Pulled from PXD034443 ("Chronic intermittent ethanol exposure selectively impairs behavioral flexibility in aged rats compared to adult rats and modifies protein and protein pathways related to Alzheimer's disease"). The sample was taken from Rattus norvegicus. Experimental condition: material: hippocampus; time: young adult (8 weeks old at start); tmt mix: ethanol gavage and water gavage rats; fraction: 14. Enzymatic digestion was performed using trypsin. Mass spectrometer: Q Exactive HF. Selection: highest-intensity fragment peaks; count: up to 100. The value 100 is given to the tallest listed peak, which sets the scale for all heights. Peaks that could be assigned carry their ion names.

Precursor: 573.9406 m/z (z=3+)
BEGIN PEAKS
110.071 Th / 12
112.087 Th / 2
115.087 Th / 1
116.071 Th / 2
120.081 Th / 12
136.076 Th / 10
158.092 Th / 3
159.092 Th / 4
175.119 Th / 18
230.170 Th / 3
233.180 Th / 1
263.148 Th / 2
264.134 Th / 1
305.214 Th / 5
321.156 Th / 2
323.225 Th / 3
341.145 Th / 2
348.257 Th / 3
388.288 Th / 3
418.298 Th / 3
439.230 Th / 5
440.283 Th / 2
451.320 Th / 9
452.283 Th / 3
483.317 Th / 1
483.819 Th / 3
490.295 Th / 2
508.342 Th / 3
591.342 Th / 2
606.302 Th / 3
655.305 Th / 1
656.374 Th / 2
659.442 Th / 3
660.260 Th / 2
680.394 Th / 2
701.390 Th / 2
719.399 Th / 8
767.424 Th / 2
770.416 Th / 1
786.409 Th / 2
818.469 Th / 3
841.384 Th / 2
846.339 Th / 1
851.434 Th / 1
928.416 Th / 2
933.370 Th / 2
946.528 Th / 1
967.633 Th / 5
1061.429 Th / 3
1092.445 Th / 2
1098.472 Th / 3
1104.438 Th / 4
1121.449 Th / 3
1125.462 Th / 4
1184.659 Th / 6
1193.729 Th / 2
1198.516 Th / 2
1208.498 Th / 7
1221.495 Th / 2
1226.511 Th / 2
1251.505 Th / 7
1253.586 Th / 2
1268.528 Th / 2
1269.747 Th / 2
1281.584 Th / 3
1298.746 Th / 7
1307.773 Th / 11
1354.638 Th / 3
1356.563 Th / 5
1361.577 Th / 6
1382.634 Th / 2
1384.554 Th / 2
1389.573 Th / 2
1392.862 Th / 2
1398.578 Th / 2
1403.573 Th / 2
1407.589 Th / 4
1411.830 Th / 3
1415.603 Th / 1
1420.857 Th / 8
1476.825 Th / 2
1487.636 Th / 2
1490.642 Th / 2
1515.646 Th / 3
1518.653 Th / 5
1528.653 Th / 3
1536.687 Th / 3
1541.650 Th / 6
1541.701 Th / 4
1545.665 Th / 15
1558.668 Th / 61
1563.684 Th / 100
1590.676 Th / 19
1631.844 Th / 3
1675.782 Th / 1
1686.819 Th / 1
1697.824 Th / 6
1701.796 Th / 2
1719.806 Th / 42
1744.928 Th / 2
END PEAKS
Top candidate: no confident match